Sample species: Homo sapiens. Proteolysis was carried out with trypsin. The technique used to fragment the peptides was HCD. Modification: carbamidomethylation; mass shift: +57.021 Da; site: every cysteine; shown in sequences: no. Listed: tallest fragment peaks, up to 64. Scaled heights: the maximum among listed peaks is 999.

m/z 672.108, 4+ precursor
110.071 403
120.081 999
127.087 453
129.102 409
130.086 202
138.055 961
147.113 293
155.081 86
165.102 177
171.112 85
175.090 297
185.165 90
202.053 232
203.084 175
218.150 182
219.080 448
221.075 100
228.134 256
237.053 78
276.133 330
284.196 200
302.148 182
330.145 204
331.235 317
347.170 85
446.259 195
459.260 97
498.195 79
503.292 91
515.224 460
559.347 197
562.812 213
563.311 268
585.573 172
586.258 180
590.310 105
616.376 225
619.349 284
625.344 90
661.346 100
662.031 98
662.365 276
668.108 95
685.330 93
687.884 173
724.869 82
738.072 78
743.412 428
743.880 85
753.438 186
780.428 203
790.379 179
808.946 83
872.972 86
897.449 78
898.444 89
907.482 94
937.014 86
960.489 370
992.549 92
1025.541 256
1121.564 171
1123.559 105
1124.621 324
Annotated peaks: 110.071: imm. H, 120.081: imm. F, 129.102: y1-H2O, 130.086: y1-NH3, 147.113: y1, 155.081: a2, 171.112: int. AV, 228.134: int. VQ, 276.133: int. FQ, 302.148: a3, 330.145: b3, 347.170: int. AFQ, 498.195: b5-NH3, 503.292: y4, 515.224: b5, 562.812: y10++, 563.311: y10++ isotope, 586.258: b6, 616.376: y5, 619.349: y11++, 685.330: b7, 687.884: y12++, 724.869: b13++, 743.412: y20+++, 753.438: y6, 780.428: b21+++, 872.972: y15++, 937.014: y16++, 992.549: y17-NH3++, 1025.541: y9, 1124.621: y10
Putative peptide: (pyro)-QAFQGAVQKELQHIVGSQHIRAEK 99%
Modified residues: cyclisation to pyroglutamate on the N-terminus
Molecular formula: C118H189N37O35
Calculated mass: 2684.4147 Da
Matched intensity: 53%
Protein's organism: Homo sapiens
Observed mass: 2684.403 Da
Residues the ladder does not order: Q1-F3, E10-Q12, G16-Q18, A22-E23